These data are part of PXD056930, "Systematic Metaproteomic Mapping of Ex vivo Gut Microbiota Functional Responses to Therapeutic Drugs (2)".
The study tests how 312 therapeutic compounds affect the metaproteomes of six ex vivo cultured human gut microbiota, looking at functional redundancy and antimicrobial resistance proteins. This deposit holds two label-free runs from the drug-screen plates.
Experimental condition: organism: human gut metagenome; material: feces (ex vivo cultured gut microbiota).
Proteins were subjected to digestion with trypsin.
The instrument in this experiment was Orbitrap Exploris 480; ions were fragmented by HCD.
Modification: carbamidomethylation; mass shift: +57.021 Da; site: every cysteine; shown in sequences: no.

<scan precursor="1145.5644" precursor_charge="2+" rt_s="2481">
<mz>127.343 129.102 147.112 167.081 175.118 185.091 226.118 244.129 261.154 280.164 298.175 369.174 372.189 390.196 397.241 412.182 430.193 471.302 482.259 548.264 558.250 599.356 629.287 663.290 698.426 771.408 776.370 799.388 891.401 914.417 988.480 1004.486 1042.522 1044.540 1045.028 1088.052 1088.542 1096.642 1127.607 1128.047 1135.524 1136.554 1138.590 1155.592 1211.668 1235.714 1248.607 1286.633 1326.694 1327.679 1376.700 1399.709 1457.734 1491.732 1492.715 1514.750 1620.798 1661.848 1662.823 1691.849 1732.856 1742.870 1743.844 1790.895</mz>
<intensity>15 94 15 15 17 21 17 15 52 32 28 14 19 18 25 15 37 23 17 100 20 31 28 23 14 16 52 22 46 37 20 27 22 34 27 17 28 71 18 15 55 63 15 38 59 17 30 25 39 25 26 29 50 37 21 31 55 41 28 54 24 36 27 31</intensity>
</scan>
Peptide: DAKDQAGIDKIMIDLDGTENK
Match confidence: 0.99
Mods: none; Calculated mass: 2289.1158 Da; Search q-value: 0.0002; Observed mass: 2289.114 Da
Explained peaks: 129.102 -> y1-H2O, 147.112 -> y1, 244.129 -> y2-NH3, 261.154 -> y2, 372.189 -> y3-H2O, 390.196 -> y3, 412.182 -> b4-H2O, 430.193 -> b4, 548.264 -> y5, 558.250 -> b5, 629.287 -> b6, 663.290 -> y6, 776.370 -> y7, 799.388 -> b8, 891.401 -> y8, 914.417 -> b9, 988.480 -> y18^2, 1004.486 -> y9, 1042.522 -> b10, 1088.052 -> y20^2, 1135.524 -> y10, 1136.554 -> precursor-H2O^2, 1155.592 -> b11, 1248.607 -> y11, 1286.633 -> b12, 1376.700 -> y12, 1399.709 -> b13, 1491.732 -> y13, 1514.750 -> b14, 1661.848 -> y15, 1732.856 -> y16, 1742.870 -> b16